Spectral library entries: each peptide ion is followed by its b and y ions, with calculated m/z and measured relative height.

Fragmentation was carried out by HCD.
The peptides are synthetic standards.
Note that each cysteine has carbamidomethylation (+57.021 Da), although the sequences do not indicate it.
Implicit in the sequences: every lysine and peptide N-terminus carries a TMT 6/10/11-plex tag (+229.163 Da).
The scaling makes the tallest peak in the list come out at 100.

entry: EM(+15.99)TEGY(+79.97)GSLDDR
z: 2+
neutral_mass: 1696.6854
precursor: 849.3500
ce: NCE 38
x: [290.146, 175.119, 359.213, 962.362, 405.173, 736.339, 518.257, 662.310, 793.360, 1091.404, 1192.452, 506.248, 605.289, 546.206, 607.296, 905.340, 1408.554]
rel_int: [100, 63, 29, 10, 7, 6, 4, 4, 4, 4, 4, 3, 3, 2, 2, 2, 2]
annotation: ["y2", "y1", "b1", "y8", "y3", "b4", "y4", "y6", "b5", "y9", "y10", "b2", "y5", "y9++", "b3", "y7", "b10"]

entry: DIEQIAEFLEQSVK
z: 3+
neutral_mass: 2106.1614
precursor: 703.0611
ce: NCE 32
x: [1028.546, 376.276, 562.376, 475.344, 715.382, 690.435, 819.477, 828.466, 1175.615, 899.504, 932.561, 1288.699, 587.324, 1417.741, 1079.630, 458.281, 345.721, 1208.672, 410.242, 345.197, 466.784, 540.319, 1279.710]
rel_int: [100, 98, 87, 65, 58, 56, 55, 52, 40, 32, 17, 13, 10, 10, 7, 6, 3, 3, 2, 1, 1, 1, 1]
annotation: ["b7", "y1", "y3", "y2", "b4", "y4", "y5", "b5", "b8", "b6", "y6", "b9", "b3", "b10", "y7", "b2", "y4++", "y8", "y5++", "b1", "y6++", "y7++", "y9"]

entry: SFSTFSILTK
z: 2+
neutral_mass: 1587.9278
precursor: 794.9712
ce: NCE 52
x: [317.202, 551.303, 464.271, 376.276, 652.350, 477.323, 799.419, 886.451, 590.407, 703.492, 790.524]
rel_int: [100, 38, 33, 30, 27, 17, 13, 11, 7, 1, 1]
annotation: ["b1", "b3", "b2", "y1", "b4", "y2", "b5", "b6", "y3", "y4", "y5"]

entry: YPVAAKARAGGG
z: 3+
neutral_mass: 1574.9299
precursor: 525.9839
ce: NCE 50
x: [393.234, 592.359, 589.355, 987.590, 488.258, 660.392, 133.061, 417.220, 544.847, 1183.711, 490.286, 494.298, 1086.658, 916.553, 190.082, 261.119, 543.833, 731.429, 845.515, 209.114, 580.366, 458.780]
rel_int: [100, 39, 19, 15, 14, 13, 10, 9, 9, 9, 8, 8, 8, 7, 6, 6, 6, 5, 5, 4, 4, 3]
annotation: ["b1", "y11++", "b3", "y9", "y6", "b4", "y2", "y5", "b6++", "y11", "b2", "y9++", "y10", "y8", "y3", "y4", "y10++", "b5", "y7", "y5++", "b7++", "y8++"]

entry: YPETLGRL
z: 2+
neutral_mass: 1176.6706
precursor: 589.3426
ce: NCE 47
x: [393.234, 619.329, 720.377, 559.356, 785.452, 345.224, 890.482, 458.309, 490.286, 132.102, 288.203]
rel_int: [100, 49, 31, 23, 22, 15, 11, 9, 9, 8, 8]
annotation: ["b1", "b3", "b4", "y5", "y7", "y3", "b6", "y4", "b2", "y1", "y2"]